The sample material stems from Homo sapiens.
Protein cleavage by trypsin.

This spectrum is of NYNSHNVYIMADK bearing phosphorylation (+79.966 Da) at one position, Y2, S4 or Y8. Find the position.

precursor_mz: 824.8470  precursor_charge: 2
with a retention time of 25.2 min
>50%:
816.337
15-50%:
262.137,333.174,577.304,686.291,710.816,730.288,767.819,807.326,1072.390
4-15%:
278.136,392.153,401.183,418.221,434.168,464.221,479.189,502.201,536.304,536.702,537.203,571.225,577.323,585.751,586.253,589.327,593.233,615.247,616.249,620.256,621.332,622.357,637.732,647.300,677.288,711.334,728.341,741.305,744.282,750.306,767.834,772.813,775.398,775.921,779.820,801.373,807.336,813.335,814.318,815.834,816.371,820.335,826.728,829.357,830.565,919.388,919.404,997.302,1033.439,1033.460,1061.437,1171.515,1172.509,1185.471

Assigned site Y8: NYNSHNVY[Phospho]IMADK. b4 at 479.189, b6 at 730.288 and b7 at 829.357: consistent with Y8, not with S4. For y11++ at 686.291, b6 at 730.288 and b7 at 829.357, Y8 gives a match and placement on Y2 gives none.

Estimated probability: 99%
Fragment assignments: {"y2": 262.137, "y3": 333.174, "b3": 392.153, "y4": 464.221, "b4": 479.189, "YNSH internal": 502.201, "b8++": 536.702, "b8++ iso1": 537.203, "y5": 577.304, "y9++": 585.751, "y9++ iso1": 586.253, "b9++": 593.233, "b5": 616.249, "y10-H2O++": 620.256, "y11-H2O++": 677.288, "y11++": 686.291, "b6": 730.288, "y12++": 767.819, "parent-H2O++": 815.834, "parent-NH3++": 816.337, "y6": 820.335, "b7": 829.357, "y7": 919.404, "y8": 1033.439, "b8": 1072.390, "b9": 1185.471}